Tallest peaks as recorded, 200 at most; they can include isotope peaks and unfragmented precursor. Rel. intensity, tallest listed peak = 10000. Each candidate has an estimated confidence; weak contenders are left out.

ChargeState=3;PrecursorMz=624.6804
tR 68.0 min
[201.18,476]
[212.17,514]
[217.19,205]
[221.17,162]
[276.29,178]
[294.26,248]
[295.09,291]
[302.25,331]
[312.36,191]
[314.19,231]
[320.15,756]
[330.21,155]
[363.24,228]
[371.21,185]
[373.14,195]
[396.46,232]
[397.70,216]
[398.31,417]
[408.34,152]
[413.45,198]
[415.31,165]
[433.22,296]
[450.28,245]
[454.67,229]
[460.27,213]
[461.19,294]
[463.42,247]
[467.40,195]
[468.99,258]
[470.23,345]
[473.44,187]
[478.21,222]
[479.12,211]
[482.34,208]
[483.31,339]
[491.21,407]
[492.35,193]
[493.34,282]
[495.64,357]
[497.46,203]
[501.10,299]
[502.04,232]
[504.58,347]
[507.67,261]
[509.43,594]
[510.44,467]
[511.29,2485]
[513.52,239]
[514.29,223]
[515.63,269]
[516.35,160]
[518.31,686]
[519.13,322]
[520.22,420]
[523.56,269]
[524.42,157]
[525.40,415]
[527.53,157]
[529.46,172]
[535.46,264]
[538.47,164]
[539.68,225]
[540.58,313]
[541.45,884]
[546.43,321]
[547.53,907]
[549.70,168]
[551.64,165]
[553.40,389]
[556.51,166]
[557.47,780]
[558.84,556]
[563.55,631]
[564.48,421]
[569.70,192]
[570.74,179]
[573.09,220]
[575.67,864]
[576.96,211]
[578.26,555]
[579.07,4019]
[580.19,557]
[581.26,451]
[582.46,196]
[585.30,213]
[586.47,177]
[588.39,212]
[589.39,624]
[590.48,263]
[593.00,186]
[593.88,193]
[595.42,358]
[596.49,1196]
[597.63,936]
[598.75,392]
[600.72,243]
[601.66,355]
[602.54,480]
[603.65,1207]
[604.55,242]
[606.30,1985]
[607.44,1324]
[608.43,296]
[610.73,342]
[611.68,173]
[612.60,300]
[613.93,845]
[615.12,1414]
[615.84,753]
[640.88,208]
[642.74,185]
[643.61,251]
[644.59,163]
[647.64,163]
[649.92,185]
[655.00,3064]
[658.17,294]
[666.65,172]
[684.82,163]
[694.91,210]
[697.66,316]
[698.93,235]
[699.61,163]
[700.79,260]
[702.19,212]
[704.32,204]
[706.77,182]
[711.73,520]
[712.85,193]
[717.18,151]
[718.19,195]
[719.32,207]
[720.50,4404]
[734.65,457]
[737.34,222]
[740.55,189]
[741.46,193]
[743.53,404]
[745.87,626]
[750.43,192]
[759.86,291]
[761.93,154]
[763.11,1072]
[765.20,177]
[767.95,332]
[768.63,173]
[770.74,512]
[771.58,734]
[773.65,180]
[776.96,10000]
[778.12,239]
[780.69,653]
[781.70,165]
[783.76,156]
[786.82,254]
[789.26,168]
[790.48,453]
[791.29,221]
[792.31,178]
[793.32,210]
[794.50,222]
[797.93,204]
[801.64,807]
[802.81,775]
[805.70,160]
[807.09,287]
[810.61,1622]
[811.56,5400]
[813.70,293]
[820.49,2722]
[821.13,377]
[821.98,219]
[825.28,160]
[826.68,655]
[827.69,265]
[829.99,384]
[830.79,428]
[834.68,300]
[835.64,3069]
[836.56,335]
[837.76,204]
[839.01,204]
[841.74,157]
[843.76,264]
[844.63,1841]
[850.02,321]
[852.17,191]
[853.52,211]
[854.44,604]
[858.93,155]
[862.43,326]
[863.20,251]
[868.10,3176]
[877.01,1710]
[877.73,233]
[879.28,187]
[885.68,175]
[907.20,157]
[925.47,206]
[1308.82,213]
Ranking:
* AIQEDALLALNRMLSIT	0.99
Formula: C81H142N22O26S
Calculated mass: 1871.0186 Da
Mass error: +0.4 ppm
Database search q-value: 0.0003
Protein match: Quinolinate synthase (nadA, Q9KWZ1)
Position in protein: 352-368
Neutral mass: 1871.019 Da
Order taken from the database: A1-I2, Q3-L8, L10-R12
Marked peaks:
- 320.15: y3
- 433.22: y4
- 511.29: b10-H2O++ or b10-NH3++
- 613.93: y11-H2O++
- 655.00: b12++
- 720.50: y6 or b13++
- 776.96: b14++
- 811.56: b15-H2O++
- 820.49: b15++
- 835.64: y15-H2O++
- 844.63: y15++
- 854.44: b8
- 868.10: b16-H2O++
- 877.01: b16++
- 925.47: b9
- 1308.82: b12

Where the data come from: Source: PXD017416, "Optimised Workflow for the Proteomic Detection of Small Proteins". Sample species: Bacillus subtilis subsp. subtilis str. 168. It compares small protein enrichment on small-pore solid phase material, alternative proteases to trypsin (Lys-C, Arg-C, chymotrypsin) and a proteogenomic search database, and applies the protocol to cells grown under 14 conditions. Sample details: strain: 168 trp+; material: cells (intracellular proteins); extract: Lys-C digest; method: LTQ Orbitrap Elite, CID. Proteolytic enzyme: trypsin. Note that fragmentation was by CID. Fragment tolerance: 0.5 m/z.